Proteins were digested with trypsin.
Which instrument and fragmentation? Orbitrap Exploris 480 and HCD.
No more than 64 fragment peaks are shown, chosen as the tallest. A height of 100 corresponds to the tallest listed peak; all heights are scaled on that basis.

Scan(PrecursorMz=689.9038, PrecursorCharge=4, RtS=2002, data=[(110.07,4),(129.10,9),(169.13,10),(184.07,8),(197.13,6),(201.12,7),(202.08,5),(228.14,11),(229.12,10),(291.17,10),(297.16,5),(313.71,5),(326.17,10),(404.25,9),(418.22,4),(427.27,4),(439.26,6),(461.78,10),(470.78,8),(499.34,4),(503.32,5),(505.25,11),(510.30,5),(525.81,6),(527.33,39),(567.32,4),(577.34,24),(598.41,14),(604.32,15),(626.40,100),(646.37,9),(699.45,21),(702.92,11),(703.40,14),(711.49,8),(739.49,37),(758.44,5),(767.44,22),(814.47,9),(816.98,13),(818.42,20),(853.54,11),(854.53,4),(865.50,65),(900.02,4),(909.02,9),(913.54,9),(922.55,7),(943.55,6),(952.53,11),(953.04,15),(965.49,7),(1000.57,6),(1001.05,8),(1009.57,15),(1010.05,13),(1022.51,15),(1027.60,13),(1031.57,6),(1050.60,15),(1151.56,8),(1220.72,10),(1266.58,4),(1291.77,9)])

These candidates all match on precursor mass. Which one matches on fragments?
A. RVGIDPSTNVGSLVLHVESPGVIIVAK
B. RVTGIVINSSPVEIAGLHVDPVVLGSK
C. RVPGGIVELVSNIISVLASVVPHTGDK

The peptide is RVTGIVINSSPVEIAGLHVDPVVLGSK (B). Matching b and y ions: 0 for A, 26 for B and 0 for C.

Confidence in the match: 99%
Peak identities: 626.40 [b6]; 865.50 [y17(2+)]; 527.33 [b5]; 739.49 [b7]; 577.34 [y17(3+)]; 767.44 [y15(2+)]; 699.45 [y7]; 1009.57 [y20(2+)]; 1050.60 [y10]; 598.41 [a6]; 1027.60 [b10]; 816.98 [y16(2+)]; 702.92 [y14(2+)]; 228.14 [internal IN]; 853.54 [b8]; 952.53 [y19(2+)]; 461.78 [b9-H2O(2+)]; 1220.72 [y12]; 326.17 [internal PVE]; 169.13 [internal PV-CO]; 291.17 [y3]; 913.54 [y9]; 814.47 [y8]; 909.02 [y18(2+)]; 129.10 [y1-H2O]; 404.25 [y4]; 646.37 [y13(2+)]; 470.78 [b9(2+)]; 184.07 [internal NS-H2O]; 1001.05 [y20-NH3(2+)]; 711.49 [a7]; 201.12 [internal VT]; 922.55 [b9-H2O]; 439.26 [internal PVEI]; 197.13 [internal PV]; 525.81 [y10(2+)]; 202.08 [internal NS]; 758.44 [y15-H2O(2+)]; 510.30 [b5-NH3]; 503.32 [y5]; 313.71 [b6(2+)]; 499.34 [a5]; 900.02 [y18-H2O(2+)]; 110.07 [imm(H)]; 567.32 [internal PVEIAG]; 427.27 [b8(2+)]
Likely interfering peptide: LDEGFDVVSGWR (2+), giving 229.12 [b2]; 418.22 [y3]; 604.32 [y5]; 818.42 [y7]; 965.49 [y8]; 1022.51 [y9]; 1151.56 [y10]; 1266.58 [y11]